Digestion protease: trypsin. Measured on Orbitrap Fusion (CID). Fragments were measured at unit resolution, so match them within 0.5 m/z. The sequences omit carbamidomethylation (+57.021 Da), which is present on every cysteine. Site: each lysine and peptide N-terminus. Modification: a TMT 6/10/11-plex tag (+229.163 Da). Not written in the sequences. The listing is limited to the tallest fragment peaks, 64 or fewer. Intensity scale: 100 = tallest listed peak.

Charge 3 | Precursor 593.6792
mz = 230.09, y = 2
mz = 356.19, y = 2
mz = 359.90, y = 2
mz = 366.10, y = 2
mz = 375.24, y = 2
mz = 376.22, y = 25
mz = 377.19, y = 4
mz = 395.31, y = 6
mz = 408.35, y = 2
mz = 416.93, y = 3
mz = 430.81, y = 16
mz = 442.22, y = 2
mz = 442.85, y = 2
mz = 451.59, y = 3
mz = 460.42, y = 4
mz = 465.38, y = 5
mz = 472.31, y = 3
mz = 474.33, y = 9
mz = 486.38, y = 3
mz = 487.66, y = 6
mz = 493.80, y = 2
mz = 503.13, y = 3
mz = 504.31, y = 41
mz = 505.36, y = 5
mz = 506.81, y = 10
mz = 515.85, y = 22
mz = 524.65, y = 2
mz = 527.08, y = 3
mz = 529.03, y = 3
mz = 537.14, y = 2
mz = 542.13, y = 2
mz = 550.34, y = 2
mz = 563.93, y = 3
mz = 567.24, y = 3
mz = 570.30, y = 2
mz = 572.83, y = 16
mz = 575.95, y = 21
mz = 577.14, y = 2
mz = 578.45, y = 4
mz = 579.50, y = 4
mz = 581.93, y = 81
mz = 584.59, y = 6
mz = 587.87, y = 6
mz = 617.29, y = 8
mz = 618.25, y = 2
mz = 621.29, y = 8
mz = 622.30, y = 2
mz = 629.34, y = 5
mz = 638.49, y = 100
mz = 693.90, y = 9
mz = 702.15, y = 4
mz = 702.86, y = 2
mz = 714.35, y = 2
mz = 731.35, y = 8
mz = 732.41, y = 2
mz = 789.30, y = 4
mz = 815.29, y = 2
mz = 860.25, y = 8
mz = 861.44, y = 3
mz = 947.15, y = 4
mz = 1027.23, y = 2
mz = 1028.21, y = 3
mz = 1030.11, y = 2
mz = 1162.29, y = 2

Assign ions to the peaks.
376.22,y1
504.31,y2
617.29,y3
731.35,y4
460.42,y6^2
621.29,b3
789.30,b5
430.81,b6^2
581.93,b9^2
638.49,b10^2
714.35,y4-17
515.85,b8-18^2
572.83,b9-18^2
474.33,b7^2 or b2
505.36,y2+i
618.25,y3+i
622.30,b3+i
732.41,y4+i

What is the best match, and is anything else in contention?
- FPFPAASTNLQK (prob. 0.99)